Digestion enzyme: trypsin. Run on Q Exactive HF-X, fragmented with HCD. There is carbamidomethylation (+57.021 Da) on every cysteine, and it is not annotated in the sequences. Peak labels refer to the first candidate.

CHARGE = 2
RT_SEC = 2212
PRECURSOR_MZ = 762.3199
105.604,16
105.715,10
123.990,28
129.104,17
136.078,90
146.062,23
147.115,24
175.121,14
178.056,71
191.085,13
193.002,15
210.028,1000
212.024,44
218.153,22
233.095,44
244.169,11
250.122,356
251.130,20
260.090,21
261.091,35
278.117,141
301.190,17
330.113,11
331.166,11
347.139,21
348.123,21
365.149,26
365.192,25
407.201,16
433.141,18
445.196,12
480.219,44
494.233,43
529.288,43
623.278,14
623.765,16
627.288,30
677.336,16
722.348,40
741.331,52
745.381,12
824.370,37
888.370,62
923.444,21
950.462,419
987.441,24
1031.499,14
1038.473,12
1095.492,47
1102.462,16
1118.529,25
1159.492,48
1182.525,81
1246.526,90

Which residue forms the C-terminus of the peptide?
That is lysine (K).

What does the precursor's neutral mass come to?
1522.625 Da, the result of (m/z minus 1.00728) times 2.

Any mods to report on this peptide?
Yes. On the peptide: oxidation on M7 and oxidation on M11.

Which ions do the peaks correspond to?
147.115 [y1 +K] | 218.153 [y2 +A] | 365.192 [y3 +M(+15.99)] | 480.219 [y4 +D] | 627.288 [y5 +F] | 741.331 [y6 +N] | 888.370 [y7 +M(+15.99)] | 987.441 [y8 +V] | 1102.462 [y9 +D] | 1159.492 [y10 +G] | 1246.526 [y11 +S] | 623.765 [y11++] | 278.117 [b2 +NY] | 365.149 [b3 +S] | 129.104 [y1-H2O] | 301.190 [y3-CH4SO] | 677.336 [y6-CH4SO] | 824.370 [y7-CH4SO] | 923.444 [y8-CH4SO] | 1038.473 [y9-CH4SO] | 1095.492 [y10-CH4SO] | 1182.525 [y11-CH4SO] | 261.091 [b2-NH3] | 347.139 [b3-H2O] | 348.123 [b3-NH3] | 250.122 [a2] | 260.090 [int. SGD] | 136.078 [immonium Y]

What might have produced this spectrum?
NYSGDVM(+15.99)NFDM(+15.99)AK
How sure: confident
Runners-up: none found

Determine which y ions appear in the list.
y1, y2, y3, y4, y5, y6, y7, y8, y9, y10 and y11.